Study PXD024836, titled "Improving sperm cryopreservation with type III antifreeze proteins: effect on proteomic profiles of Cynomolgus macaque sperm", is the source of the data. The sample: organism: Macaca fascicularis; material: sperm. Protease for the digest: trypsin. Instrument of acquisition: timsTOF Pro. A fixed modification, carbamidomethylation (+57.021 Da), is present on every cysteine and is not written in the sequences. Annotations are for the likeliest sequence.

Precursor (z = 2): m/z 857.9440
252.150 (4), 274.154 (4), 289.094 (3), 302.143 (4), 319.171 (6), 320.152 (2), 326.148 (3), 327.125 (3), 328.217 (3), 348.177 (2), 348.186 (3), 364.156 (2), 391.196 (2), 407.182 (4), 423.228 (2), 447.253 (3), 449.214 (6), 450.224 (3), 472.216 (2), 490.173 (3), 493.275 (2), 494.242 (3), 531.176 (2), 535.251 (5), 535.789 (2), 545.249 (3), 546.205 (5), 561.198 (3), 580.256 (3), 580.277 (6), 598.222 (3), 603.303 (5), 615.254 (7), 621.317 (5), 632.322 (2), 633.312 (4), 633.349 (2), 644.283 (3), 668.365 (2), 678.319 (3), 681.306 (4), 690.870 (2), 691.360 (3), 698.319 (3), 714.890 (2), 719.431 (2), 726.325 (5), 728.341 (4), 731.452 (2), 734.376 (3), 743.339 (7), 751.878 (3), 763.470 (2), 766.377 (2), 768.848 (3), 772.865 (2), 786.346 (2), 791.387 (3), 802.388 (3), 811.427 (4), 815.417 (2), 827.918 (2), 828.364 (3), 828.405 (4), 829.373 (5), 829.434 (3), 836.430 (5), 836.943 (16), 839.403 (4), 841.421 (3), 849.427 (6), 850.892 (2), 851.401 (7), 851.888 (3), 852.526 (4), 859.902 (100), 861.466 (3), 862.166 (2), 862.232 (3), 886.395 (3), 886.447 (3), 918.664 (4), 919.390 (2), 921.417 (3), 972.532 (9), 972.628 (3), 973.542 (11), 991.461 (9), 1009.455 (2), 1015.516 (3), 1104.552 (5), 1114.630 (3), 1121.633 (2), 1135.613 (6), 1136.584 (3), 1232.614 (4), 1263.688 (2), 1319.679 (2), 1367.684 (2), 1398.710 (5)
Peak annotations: b2-NH3 302.143 | b2 319.171 | y3 348.186 | y4 447.253 | b3-NH3 449.214 | b4 580.277 | y6 632.322 | b5-NH3 726.325 | b5 743.339 | b6-NH3 839.403 | p-NH3 2+ 849.427 | y9 972.532 | y9 iso1 973.542 | y10 1135.613 | y11-NH3 1232.614 | b11 1367.684
Candidates:
- K[Carbamyl]FFNYINLNAVSNK	30%
Precursor neutral mass: 1713.873 Da